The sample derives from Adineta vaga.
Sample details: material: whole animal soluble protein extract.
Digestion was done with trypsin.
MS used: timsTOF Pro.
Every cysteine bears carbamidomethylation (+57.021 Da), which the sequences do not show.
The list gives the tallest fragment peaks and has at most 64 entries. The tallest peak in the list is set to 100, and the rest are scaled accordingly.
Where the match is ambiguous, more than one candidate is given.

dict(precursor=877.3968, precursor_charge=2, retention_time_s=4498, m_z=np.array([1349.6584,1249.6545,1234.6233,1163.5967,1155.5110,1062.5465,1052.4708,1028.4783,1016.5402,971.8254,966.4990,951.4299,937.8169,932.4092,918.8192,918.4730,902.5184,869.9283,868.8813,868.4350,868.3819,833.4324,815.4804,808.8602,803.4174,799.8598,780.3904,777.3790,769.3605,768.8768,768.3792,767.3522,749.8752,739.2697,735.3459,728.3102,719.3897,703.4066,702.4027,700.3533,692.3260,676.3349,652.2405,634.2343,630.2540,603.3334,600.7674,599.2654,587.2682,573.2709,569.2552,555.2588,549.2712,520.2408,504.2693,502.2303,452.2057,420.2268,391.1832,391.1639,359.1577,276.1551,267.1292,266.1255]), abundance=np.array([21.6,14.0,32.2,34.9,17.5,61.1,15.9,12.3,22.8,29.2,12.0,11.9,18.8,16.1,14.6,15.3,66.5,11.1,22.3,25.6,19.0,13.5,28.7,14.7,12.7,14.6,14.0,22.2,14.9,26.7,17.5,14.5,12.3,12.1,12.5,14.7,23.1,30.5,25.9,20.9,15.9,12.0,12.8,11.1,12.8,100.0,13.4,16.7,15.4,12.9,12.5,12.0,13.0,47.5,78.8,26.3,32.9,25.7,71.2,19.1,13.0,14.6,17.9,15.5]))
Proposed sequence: HQWFEGFSWECLK
P(correct): 99%
Could also be: -
Molecular formula: C83H108N20O21S
Monoisotopic mass: 1752.7719 Da
Share of listed intensity explained: 18%
Backbone bonds with an ion: 9 of 12
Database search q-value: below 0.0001
Measured neutral mass: 1752.779 Da
Fragment annotation:
- b2+, 266.1255
- y3+, 420.2268
- b3+, 452.2057
- y4+, 549.2712
- y9-H2O++, 569.2552
- b4+, 599.2654
- b5+, 728.3102
- y5+, 735.3459
- y12-H2O++, 799.8598
- y12++, 808.8602
- precursor-H2O++, 868.3819
- precursor-NH3++, 868.8813
- b7+, 932.4092
- y7-H2O+, 951.4299
- y9+, 1155.5110